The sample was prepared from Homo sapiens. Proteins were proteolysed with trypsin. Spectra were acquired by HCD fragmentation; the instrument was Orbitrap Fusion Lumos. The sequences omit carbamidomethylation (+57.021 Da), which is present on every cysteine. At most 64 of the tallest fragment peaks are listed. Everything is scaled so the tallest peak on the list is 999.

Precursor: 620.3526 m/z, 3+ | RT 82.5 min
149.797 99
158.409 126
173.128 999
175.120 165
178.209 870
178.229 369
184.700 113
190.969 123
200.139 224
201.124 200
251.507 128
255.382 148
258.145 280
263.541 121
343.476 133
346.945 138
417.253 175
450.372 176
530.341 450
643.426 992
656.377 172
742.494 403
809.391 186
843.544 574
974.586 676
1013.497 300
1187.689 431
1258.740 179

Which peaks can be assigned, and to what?
* 175.120 = y1 +R
* 417.253 = y2 +K[+114.0429]
* 530.341 = y3 +I
* 643.426 = y4 +L
* 742.494 = y5 +V
* 843.544 = y6 +T
* 974.586 = y7 +M
* 1187.689 = y10 +GGV
* 1258.740 = y11 +A
* 201.124 = b2 +SL
* 258.145 = b3 +G
* 173.128 = a2

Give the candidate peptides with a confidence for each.
SLGIETAGGVMTVLIK[+114.0429]R (confidence 99%)

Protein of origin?
Heat shock cognate 71 kDa protein (HSPA8, P11142), residues 400 to 416.

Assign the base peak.
That peak, m/z 173.128, is a2: the first 2 residues (SL), charge 1+, minus CO.

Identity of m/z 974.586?
It is y7 at m/z 974.586: the last 7 residues (MTVLIKR), charge 1+.